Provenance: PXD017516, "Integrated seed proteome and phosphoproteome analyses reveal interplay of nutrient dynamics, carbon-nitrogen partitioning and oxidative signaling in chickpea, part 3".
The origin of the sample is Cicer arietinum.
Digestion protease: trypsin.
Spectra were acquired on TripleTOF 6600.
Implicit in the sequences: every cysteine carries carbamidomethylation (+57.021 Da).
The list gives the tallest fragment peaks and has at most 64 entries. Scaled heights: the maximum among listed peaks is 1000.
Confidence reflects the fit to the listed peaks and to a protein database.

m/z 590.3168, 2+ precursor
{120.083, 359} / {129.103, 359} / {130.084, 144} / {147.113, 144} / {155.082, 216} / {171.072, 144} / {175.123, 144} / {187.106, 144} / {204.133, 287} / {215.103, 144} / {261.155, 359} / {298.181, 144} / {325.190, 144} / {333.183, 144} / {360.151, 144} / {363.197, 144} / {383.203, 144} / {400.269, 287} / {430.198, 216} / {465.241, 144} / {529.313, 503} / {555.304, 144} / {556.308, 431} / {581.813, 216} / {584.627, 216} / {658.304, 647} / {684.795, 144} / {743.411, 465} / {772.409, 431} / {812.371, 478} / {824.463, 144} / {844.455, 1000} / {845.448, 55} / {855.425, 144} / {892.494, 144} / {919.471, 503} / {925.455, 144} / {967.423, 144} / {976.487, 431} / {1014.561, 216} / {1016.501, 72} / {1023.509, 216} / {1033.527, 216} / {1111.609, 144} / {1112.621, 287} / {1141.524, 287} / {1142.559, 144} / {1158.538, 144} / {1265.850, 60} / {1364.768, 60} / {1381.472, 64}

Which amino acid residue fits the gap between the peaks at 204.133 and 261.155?
With a residue mass of 57.021, glycine (G) matches the gap of 57.022.

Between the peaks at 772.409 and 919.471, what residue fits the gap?
gap=147.062; residue=phenylalanine (F); residue mass=147.068

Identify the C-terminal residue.
Residue: lysine (K).

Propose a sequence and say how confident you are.
RPAGVSFGFGGK (confidence 0.99)

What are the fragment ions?
F immonium = 120.08, y1-H2O = 129.10, y1-NH3 = 130.08, y1 = 147.11, y2-NH3 = 187.11, y2 = 204.13, y3 = 261.16, b3 = 325.19, y5 = 465.24, p-NH3²⁺ = 581.81, b8 = 772.41, y9 = 855.43, b9 = 919.47, b10 = 976.49, b11-NH3 = 1016.50, y11 = 1023.51, b11 = 1033.53

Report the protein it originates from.
Protein transport protein SEC31 homolog B (LOC101503285, A0A1S2Z748), residues 362 to 373.

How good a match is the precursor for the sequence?
Computed m/z 590.3171, giving -0.5 ppm error.

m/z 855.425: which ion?
The ion at m/z 855.425 is y9, corresponding to the last 9 residues (GVSFGFGGK), charge 1+.

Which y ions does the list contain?
y1, y2, y3, y5, y9 and y11.